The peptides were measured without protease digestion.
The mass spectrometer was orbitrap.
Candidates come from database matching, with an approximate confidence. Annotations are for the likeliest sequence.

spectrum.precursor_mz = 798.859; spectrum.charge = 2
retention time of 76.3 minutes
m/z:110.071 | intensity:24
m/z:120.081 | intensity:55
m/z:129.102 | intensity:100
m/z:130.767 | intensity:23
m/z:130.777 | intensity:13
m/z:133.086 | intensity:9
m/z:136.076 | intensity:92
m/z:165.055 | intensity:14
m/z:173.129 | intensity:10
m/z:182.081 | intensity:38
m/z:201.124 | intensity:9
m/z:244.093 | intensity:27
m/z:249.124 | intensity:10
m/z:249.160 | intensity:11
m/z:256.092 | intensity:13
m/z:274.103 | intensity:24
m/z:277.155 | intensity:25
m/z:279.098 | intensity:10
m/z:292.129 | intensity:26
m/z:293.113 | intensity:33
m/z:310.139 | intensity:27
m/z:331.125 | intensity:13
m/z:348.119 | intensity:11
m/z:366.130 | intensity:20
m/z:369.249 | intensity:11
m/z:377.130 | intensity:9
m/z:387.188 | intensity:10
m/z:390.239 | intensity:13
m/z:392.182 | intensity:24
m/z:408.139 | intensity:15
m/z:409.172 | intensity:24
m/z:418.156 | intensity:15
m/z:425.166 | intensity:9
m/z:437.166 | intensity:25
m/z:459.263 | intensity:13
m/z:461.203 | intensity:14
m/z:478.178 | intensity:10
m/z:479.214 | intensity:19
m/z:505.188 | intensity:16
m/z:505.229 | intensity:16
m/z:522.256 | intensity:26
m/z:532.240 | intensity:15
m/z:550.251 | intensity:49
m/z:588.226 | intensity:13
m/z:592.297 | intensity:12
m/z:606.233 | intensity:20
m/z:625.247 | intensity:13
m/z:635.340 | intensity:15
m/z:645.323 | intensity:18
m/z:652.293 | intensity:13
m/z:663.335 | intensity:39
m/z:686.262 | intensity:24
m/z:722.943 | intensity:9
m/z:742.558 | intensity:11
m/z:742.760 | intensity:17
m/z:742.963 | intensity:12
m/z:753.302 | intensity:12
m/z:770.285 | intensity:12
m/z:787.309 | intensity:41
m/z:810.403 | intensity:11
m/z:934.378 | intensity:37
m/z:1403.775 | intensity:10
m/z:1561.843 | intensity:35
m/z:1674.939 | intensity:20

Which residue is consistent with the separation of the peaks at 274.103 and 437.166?
The residue mass of tyrosine (Y) is 163.063, which matches the gap of 163.063.

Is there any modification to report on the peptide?
No, none.

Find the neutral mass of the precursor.
Mass (neutral) 1595.703 Da, computed as (m/z − 1.00728) × 2.

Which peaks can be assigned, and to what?
| m/z | ion |
|---|---|
| 182.081 | y1 |
| 310.139 | y2 |
| 425.166 | y3 |
| 686.262 | y6 |
| 787.309 | y7 |
| 934.378 | y8 |
| 274.103 | b3 |
| 437.166 | b4 |
| 550.251 | b5 |
| 663.335 | b6 |
| 810.403 | b7 |
| 292.129 | y2-H2O |
| 293.113 | y2-NH3 |
| 408.139 | y3-NH3 |
| 770.285 | y7-NH3 |
| 256.092 | b3-H2O |
| 532.240 | b5-H2O |
| 645.323 | b6-H2O |
| 409.172 | a4 |
| 522.256 | a5 |
| 635.340 | a6 |
| 244.093 | internal DQ |
| 249.124 | internal FT |
| 249.160 | internal YL-CO |
| 277.155 | internal YL |
| 279.098 | internal DY |
| 331.125 | internal SDQ |
| 348.119 | internal SDY-H2O |
| 366.130 | internal SDY |
| 377.130 | internal SSSD |
| 390.239 | internal YLL |
| 392.182 | internal DYL |
| 418.156 | internal SSDQ |
| 479.214 | internal SDYL |
| 120.081 | immonium F |
| 136.076 | immonium Y |

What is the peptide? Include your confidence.
ASDYLLFTSSSDQY
Match probability: 99%

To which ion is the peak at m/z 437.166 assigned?
The peak at m/z 437.166 belongs to b4, i.e. the first 4 residues (ASDY), charge 1+.

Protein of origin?
Discoidin, CUB and LCCL domain-containing protein 1 (DCBLD1, Q8N8Z6), residues 95 to 108.